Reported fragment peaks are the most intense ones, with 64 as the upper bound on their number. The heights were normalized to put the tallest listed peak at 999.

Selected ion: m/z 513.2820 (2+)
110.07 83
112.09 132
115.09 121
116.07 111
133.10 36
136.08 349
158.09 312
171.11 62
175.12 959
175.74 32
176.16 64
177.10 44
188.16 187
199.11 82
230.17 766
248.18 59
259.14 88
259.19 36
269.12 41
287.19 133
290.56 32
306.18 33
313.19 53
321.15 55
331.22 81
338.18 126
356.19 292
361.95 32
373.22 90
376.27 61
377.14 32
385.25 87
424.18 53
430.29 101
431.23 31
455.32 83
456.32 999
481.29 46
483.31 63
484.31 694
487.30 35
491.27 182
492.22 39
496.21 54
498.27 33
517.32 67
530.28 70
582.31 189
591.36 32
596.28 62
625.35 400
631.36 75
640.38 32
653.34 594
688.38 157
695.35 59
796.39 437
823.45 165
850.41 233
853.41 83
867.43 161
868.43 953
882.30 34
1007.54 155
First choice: [TMT6plex]-TVSNGYR
Match probability: 99%
Modified residues: a TMT 6/10/11-plex tag on the N-terminus; Calculated mass: 1024.5504 Da; Mass error: -1.0 ppm; Matched intensity: 30%; Bonds covered: 6 of 6; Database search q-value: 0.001; Organism: Nematostella vectensis
Identified fragments:
mz,ion
112.09,immonium R-NH3
136.08,immonium Y
158.09,y1-NH3
175.12,y1
230.17,intact tag
321.15,y2-NH3
331.22,b1
338.18,y2
430.29,b2
492.22,y4-NH3
517.32,b3
596.28,y5
631.36,b4
688.38,b5
695.35,y6

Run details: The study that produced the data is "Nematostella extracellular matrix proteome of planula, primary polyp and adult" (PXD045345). The sample was taken from Nematostella vectensis. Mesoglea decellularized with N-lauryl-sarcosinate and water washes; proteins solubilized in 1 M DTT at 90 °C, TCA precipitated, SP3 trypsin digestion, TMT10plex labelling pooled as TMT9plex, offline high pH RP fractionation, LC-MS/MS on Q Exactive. Sample details: material: decellularized mesoglea (extracellular matrix). The proteins had been digested by trypsin. Mass spectrometer: Q Exactive.